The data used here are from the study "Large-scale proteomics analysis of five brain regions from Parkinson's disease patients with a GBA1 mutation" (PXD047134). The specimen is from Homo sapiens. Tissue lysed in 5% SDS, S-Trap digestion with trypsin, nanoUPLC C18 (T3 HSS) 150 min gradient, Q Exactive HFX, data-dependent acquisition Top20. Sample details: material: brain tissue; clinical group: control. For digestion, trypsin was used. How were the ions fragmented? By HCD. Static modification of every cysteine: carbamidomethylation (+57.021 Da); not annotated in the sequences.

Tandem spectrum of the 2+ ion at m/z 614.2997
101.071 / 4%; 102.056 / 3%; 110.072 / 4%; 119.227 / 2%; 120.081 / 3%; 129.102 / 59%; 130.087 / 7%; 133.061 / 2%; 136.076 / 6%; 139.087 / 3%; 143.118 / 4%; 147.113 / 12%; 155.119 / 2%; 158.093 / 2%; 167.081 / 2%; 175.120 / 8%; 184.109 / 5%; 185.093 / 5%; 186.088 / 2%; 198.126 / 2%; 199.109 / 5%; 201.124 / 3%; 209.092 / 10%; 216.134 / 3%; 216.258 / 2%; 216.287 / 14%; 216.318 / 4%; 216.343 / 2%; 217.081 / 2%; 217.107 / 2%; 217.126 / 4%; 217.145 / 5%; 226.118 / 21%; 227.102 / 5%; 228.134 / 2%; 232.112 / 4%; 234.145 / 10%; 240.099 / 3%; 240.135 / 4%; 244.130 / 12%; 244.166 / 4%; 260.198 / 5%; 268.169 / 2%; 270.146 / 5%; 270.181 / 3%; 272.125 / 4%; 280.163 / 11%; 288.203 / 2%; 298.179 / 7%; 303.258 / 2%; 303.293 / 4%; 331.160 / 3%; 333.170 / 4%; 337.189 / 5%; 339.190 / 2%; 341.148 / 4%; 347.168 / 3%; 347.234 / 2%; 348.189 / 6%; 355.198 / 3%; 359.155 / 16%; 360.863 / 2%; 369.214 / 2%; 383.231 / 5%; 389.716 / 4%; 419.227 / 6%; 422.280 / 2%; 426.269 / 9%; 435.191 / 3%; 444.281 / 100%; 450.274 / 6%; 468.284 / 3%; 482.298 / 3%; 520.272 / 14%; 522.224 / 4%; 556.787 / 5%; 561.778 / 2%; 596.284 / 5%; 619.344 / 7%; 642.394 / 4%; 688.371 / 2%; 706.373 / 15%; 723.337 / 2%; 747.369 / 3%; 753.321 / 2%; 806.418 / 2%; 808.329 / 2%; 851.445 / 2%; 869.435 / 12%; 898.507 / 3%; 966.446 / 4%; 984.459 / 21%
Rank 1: DKDYSVTANSK (0.99)
Modified residues: none
Molecular formula: C51H82N14O21
Calculated monoisotopic mass: 1226.5779 Da
Mass error: +5.7 ppm
Explained intensity: 42%
Bond coverage: 10 of 10
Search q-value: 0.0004
Protein: L-lactate dehydrogenase B chain (LDHB, P07195)
Location: 81-91
Taxon: Homo sapiens
Neutral mass: 1226.585 Da
Peptide ends: one end was not made by the enzyme
Peak identities: 147.113 = y1, 234.145 = y2, 348.189 = y3, 419.227 = y4, 520.272 = y5, 619.344 = y6, 706.373 = y7, 869.435 = y8, 984.459 = y9, 556.787 = y10(2+), 244.130 = b2, 359.155 = b3, 522.224 = b4, 129.102 = y1-H2O, 130.087 = y1-NH3, 688.371 = y7-H2O, 966.446 = y9-H2O, 226.118 = b2-H2O, 227.102 = b2-NH3, 341.148 = b3-H2O, 216.134 = a2, 331.160 = a3, 136.076 = Imm-Y